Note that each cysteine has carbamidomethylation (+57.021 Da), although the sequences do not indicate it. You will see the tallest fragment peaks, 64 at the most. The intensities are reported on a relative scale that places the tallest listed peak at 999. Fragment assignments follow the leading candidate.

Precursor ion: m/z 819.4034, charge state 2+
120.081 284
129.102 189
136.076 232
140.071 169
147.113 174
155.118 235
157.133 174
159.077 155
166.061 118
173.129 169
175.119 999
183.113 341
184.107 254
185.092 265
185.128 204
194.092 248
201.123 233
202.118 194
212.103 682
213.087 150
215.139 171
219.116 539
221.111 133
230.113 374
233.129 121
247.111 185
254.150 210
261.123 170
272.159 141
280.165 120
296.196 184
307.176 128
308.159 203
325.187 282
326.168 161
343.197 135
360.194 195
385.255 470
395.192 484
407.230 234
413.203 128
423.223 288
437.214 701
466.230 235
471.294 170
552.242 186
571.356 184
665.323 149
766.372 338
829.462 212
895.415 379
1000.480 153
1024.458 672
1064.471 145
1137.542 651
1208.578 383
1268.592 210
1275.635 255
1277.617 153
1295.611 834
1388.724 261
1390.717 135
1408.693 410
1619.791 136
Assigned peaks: y1 at 175.12 | y3 at 437.21 | y4 at 552.24 | y5 at 665.32 | y6 at 766.37 | y7 at 895.42 | y8 at 1024.46 | y9 at 1137.54 | y10 at 1208.58 | y11 at 1295.61 | y12 at 1408.69 | b2 at 230.11 | b3 at 343.20 | b2-H2O at 212.10 | b2-NH3 at 213.09 | b3-H2O at 325.19 | b3-NH3 at 326.17 | b4-NH3 at 413.20 | a2 at 202.12 | AL-CO internal at 157.13 | SA internal at 159.08 | IS-CO internal at 173.13 | IS-H2O internal at 183.11 | AL internal at 185.13 | IS internal at 201.12 | TI internal at 215.14 | ISA-H2O internal at 254.15 | ISA internal at 272.16 | F immonium at 120.08
Ranking:
1. QTISALEETLDFDR: 99%
PTMs: none; Molecular formula: C70H112N18O27; Precursor mass error: -1.3 ppm; Bond coverage: 11 of 13; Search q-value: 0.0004; Precursor neutral mass: 1636.792 Da; Residues whose order the peaks leave open: Q1-T2, F12-D13

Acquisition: The study's record names Spodoptera frugiperda and Trichoplusia ni. The sample: strain: Sf21; material: cells; extract: tryptic peptides, high pH reversed-phase prefractionated; method: MaxQuant Andromeda peak list, HCD FTMS. Proteolytic enzyme: trypsin. Peaks come from MaxQuant's processed lists, in which most multiply charged fragments are given as 1+.